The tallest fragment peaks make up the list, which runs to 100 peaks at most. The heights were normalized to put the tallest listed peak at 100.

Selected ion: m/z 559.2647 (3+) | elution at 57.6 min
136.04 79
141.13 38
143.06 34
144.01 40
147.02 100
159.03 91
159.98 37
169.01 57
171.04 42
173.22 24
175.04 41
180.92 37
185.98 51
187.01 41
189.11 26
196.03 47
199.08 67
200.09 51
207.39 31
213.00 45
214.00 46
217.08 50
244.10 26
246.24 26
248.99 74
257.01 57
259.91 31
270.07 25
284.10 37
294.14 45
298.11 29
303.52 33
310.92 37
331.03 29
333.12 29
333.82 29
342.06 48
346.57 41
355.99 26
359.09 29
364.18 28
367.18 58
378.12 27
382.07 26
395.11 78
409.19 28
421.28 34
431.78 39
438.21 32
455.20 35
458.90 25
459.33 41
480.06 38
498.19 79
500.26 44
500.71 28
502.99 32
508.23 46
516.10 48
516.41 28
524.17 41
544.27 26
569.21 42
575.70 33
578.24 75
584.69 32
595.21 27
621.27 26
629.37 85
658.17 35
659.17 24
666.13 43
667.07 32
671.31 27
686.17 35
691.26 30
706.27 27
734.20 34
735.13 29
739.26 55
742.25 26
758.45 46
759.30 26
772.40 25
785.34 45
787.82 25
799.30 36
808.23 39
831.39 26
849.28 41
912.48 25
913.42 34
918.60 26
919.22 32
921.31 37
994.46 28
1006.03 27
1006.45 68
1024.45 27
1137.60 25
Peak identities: 136.04 [Imm-Y], 147.02 [y1], 294.14 [y2], 333.12 [a3], 378.12 [y3-NH3], 395.11 [y3], 508.23 [y4 or b4], 584.69 [b9 2+ or y9 2+], 621.27 [y5], 658.17 [y10 2+], 671.31 [b5], 758.45 [y6], 759.30 [y6 iso1], 918.60 [y7]
Peptide matches: {"[+57.0215]-SSEFYSC[+57.0215]HLITFK": 0.60, "SSE[+57.0215]FYSC[+57.0215]HLITFK": 0.30}
The fragments leave the site open.

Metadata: Enzyme: trypsin. Fragmentation | HCD. The fragment scans are low resolution (about ±0.5 m/z).